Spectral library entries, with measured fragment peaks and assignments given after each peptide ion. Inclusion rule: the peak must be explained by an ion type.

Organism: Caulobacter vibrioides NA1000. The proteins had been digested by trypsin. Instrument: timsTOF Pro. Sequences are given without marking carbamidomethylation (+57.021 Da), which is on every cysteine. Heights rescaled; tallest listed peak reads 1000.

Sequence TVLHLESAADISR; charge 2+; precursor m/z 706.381
-----
364.233,22 internal LHL
375.234,52 y3
423.271,22 a4
451.267,112 b4
490.254,39 y4
536.359,51 a5
561.296,31 y5
564.347,84 b5
619.329,11 b12²⁺
632.332,50 y6
693.389,48 b6
719.370,80 y7
780.432,15 b7
848.411,109 y8
961.499,104 y9
1098.558,252 y10
1211.639,261 y11
1411.755,1000 prec
-----
Posterior probability: 99%